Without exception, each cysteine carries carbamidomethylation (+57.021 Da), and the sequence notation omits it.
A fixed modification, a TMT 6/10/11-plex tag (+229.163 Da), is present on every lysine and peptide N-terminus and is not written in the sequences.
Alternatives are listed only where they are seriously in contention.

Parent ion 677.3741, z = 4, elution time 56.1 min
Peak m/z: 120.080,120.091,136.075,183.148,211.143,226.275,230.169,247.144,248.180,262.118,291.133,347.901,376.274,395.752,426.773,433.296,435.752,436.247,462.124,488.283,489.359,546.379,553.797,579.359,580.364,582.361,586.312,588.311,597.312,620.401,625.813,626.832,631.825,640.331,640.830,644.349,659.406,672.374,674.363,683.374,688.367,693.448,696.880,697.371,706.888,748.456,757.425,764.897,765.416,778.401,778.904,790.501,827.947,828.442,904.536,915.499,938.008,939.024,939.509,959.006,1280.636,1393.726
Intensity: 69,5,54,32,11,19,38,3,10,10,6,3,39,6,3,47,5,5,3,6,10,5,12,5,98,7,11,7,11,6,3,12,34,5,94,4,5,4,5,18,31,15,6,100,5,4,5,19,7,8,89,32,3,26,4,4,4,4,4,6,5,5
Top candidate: DKESGMSSLYVFNPIFGK
Chance of being right: 0.99
PTMs: only the fixed ones; Formula: C116[13C]12H199N24[15N]3O34S; Calculated monoisotopic mass: 2705.4707 Da; Explained intensity: 79%; Measured neutral mass: 2705.467 Da; Residues whose order the peaks leave open: D1-G5
Peak assignments: 376.274 = y1 +K, 433.296 = y2 +G, 580.364 = y3 +F, 693.448 = y4 +I, 790.501 = y5 +P, 395.752 = y5²⁺, 904.536 = y6 +N, 757.425 = y11²⁺, 488.283 = b5²⁺, 553.797 = b6²⁺ +M, 597.312 = b7²⁺ +S, 1280.636 = b8 +S, 640.830 = b8²⁺, 1393.726 = b9 +L, 697.371 = b9²⁺, 778.904 = b10²⁺ +Y, 828.442 = b11²⁺ +V, 588.311 = b7-H2O²⁺, 631.825 = b8-H2O²⁺, 688.367 = b9-H2O²⁺, 183.148 = PI-CO internal, 211.143 = PI internal, 247.144 = VF internal, 262.118 = FN internal, 120.080 = imm F, 136.075 = imm Y, 230.169 = whole tag

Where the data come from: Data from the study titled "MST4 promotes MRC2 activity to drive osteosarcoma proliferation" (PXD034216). Source species: Homo sapiens. Conditions of this sample: strain: SaOS-2; material: osteosarcoma cells; tmt mix: MST4 overexpression and empty vector control, three replicates each. Peptides were produced with trypsin as the protease. Setup: Orbitrap Fusion, HCD.